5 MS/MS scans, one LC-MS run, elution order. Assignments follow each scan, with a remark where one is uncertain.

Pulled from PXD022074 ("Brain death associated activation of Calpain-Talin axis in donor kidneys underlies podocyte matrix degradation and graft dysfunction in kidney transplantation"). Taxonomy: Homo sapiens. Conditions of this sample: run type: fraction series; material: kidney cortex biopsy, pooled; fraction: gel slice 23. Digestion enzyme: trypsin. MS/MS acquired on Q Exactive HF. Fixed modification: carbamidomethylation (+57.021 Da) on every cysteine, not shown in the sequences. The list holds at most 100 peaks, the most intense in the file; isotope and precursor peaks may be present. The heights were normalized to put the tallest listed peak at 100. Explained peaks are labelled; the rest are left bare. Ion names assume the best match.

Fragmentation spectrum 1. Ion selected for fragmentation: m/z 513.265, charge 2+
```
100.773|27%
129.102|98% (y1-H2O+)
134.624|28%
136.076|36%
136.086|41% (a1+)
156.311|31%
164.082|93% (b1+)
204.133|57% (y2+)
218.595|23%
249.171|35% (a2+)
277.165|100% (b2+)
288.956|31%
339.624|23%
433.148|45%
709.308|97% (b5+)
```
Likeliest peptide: [Delta:H(2)C(2)]-HLMWDLGK (strong, 85%)
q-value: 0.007 | Source protein: Succinate dehydrogenase cytochrome b560 subunit, mitochondrial (SDHC, Q99643)

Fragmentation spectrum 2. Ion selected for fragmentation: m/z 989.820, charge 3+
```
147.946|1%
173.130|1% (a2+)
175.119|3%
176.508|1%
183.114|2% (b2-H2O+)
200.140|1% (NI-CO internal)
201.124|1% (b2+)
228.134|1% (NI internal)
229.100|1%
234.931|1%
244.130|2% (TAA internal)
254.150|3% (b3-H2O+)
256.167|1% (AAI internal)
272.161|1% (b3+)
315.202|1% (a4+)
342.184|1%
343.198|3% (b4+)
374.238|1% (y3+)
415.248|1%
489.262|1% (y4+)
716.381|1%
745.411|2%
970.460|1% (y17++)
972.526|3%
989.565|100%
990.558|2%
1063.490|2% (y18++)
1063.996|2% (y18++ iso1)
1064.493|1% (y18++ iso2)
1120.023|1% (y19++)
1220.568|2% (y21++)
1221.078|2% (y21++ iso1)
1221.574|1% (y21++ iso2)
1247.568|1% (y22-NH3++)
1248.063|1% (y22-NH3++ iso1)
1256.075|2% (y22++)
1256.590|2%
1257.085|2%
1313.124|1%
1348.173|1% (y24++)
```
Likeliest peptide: VTAAIASNIWAAYDRNGNQAFNEDNLK as its M+1 isotope (strong, 90%)
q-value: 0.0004 | Source protein: Ragulator complex protein LAMTOR2 (LAMTOR2, Q9Y2Q5)

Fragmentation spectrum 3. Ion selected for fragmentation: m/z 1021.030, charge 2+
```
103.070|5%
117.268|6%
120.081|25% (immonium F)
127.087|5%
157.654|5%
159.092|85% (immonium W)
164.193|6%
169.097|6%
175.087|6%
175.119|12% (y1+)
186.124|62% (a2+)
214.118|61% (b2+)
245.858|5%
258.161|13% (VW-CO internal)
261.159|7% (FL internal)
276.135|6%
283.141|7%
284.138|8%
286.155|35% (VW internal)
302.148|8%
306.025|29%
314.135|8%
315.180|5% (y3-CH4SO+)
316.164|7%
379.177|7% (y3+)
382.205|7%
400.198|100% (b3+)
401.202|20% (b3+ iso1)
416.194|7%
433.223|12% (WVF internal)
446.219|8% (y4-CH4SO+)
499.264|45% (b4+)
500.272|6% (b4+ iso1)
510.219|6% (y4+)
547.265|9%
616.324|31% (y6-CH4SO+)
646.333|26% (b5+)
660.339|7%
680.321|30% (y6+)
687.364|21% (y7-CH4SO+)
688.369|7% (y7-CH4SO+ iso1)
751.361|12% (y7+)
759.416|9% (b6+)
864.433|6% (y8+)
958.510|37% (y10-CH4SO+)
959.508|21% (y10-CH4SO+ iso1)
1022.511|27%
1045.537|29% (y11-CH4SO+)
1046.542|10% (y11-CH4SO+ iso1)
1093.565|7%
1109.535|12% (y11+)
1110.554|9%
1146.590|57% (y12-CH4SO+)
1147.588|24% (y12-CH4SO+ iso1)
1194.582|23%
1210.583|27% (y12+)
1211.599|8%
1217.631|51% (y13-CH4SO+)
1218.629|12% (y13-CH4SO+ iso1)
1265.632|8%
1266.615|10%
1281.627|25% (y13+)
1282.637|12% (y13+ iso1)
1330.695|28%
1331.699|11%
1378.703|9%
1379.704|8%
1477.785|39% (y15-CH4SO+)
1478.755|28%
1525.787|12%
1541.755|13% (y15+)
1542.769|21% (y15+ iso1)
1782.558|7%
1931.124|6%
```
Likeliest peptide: NVWVFLATSGTLAGIMGM[Oxidation]R as its M+1 isotope (strong, 90%) or NVWVFLATSGTLAGIM[Oxidation]GMR as its M+1 isotope (very weak, 10%)
Same sequence; the site is what is uncertain.
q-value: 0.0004 | Source protein: Transmembrane protein 14C (TMEM14C, Q9P0S9)

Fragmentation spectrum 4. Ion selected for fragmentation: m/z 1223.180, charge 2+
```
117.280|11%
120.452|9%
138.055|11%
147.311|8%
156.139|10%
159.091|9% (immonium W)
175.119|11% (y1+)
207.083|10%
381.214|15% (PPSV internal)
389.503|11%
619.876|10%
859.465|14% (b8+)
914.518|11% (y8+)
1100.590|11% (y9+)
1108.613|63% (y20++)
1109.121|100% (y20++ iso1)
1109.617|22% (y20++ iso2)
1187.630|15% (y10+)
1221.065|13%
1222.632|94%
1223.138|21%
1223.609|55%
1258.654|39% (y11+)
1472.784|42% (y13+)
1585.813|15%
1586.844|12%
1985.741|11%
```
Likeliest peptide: DLPPSVHLLTLASWGPEMVLLR as its M+1 isotope (strong, 90%)
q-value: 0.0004 | Source protein: Lysosomal alpha-mannosidase (MAN2B1, O00754)

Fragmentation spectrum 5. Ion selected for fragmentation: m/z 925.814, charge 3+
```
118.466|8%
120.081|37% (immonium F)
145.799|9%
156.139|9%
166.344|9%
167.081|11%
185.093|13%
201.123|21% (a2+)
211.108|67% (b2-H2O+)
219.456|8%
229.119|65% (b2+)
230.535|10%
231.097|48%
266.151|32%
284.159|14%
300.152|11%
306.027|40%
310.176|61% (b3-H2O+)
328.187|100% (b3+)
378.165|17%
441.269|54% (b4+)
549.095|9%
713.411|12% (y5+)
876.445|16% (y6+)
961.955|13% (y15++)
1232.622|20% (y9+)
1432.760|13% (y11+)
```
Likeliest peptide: [Delta:H(2)C(2)]-TTVLLADINDFNTVNEIYKQYFK (weak, 40%)